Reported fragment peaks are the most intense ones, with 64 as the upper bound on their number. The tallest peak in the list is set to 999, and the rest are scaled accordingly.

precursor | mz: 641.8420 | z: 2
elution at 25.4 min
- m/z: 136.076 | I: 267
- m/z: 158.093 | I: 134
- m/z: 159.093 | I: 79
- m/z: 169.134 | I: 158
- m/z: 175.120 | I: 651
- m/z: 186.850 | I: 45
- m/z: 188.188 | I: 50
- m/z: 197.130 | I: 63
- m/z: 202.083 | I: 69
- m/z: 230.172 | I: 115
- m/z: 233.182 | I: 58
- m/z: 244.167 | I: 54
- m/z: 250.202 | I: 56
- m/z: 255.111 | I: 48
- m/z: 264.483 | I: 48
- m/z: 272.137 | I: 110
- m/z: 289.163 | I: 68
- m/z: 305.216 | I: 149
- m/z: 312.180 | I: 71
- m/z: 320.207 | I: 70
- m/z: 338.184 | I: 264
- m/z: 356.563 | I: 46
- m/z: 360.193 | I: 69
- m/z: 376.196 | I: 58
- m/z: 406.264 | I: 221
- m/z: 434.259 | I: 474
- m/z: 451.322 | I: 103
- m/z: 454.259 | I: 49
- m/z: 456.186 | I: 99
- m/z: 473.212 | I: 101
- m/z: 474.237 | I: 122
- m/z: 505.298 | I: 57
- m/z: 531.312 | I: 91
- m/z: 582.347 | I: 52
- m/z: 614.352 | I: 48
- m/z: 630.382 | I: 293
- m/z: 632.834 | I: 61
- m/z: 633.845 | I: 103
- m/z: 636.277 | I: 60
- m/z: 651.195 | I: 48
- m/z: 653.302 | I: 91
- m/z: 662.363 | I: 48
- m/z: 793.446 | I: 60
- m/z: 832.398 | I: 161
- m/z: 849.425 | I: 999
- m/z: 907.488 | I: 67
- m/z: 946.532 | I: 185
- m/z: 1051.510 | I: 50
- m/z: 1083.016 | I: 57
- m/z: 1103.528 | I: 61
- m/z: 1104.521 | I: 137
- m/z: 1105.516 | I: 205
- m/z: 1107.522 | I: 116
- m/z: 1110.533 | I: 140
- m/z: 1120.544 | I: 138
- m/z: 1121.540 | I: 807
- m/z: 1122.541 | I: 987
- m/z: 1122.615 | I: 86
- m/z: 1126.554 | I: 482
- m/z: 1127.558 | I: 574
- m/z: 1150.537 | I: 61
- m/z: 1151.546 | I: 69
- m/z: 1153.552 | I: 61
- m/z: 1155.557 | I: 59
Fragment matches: {"136.076": "Imm-Y", "158.093": "y1-NH3", "175.120": "y1", "272.137": "y2-NH3", "289.163": "y2", "305.216": "cleaved tag", "360.193": "internal-PVY", "376.196": "y3", "406.264": "a1", "434.259": "b1", "473.212": "y4-NH3", "474.237": "internal-PVYN", "531.312": "b2", "630.382": "b3", "632.834": "precursor-H2O++", "636.277": "y5-NH3", "653.302": "y5", "793.446": "b4", "832.398": "y7-NH3", "849.425": "y7", "907.488": "b5"}
Potential peptides:
1. [TMTpro]-EPVYNSNR	very strong
Theoretical neutral mass: 1281.6638 Da | Precursor error: +4.4 ppm | Bond coverage: 7 of 7 | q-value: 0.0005 | Protein: Rho GTPase-activating protein 26 (Arhgap26, Q6ZQ82) | Position in protein: 368-375 | Organism: Mus musculus | Measured neutral mass: 1281.669 Da | Order not fixed by the main ion series: none

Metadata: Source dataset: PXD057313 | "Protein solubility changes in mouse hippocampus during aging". Species of origin: Mus musculus. The study examines how protein solubility changes in the mouse hippocampus during aging, profiling soluble and insoluble protein fractions. Samples from different ages and fractions were labelled with 18-plex TMT, pooled, and fractionated by basic pH reverse phase chromatography, so each run holds all conditions. Digestion enzyme: trypsin. The instrument was Orbitrap Exploris 480, and the fragmentation method was HCD.